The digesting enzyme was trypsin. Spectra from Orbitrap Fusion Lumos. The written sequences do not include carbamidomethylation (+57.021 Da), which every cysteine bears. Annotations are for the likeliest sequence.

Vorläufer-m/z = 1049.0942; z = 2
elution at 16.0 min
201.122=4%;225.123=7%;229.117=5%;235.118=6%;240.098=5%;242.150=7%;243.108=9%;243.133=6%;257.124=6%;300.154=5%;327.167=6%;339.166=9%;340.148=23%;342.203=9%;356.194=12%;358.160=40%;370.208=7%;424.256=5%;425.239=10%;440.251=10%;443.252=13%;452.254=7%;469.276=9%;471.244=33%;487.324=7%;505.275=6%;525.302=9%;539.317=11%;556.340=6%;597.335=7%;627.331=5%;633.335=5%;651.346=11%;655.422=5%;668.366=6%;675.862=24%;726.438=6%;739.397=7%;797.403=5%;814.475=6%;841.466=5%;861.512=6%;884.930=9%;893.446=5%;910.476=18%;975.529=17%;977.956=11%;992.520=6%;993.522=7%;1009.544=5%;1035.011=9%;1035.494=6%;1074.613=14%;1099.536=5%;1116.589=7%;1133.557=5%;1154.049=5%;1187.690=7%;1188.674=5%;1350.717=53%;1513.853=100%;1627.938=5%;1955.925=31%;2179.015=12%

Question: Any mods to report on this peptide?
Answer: No, nothing to report.

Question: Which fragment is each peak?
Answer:
225.123	b(2)-H2O
243.133	b(2)
327.167	int(PTQ)
340.148	b(3)-H2O
342.203	int(IDI)
358.160	b(3)
440.251	int(LPTQ)
443.252	a(4)
471.244	b(4)
487.324	y(4)
539.317	int(PTQLV)
655.422	y(6)-H2O
861.512	y(8)
893.446	b(8)-NH3
910.476	b(8)
975.529	y(9)
1074.613	y(10)
1187.690	y(11)
1513.853	y(14)

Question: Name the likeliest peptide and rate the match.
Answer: EIDILPTQLVNTSSVQLVK [secure]